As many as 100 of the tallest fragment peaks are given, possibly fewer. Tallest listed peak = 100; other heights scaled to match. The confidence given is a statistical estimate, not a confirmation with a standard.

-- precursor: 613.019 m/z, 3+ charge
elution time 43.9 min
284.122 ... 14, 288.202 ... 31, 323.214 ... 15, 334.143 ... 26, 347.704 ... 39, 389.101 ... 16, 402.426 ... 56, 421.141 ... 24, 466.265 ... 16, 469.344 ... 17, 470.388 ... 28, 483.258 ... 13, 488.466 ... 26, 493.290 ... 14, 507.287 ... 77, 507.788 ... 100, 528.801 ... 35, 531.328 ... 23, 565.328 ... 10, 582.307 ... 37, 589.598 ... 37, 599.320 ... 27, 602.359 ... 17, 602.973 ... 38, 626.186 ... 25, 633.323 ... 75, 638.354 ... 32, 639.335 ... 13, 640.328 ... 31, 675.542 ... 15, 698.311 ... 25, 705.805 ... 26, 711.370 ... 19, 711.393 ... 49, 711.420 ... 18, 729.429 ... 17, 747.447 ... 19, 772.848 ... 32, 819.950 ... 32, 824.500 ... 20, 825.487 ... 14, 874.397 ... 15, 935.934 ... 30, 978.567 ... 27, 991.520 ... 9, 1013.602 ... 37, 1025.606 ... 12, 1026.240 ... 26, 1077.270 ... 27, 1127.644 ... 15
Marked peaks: 288.20 y2, 507.29 y9++, 633.32 y5, 639.34 int(PGLIEE), 711.39 b7, 824.50 b8, 978.57 b10
Sequences that fit:
* VKADPSLIPGLIEESIR, probability 0.90
Mods: none
Molecular formula: C82H141N21O26
Theoretical neutral mass: 1836.0357 Da
Share of listed intensity explained: 21%
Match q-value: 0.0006
From protein: Cytochrome P450 (CCNA_02579, A0A0H3CA52)
Species: Caulobacter vibrioides
Measured neutral mass: 1836.035 Da

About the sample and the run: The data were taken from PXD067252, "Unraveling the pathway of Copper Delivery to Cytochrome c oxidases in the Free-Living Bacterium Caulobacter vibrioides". The sample was sourced from Caulobacter vibrioides NA1000. Sample details: strain: NA1000; material: whole cells. Peptides were produced with trypsin as the protease. Recorded on timsTOF Pro.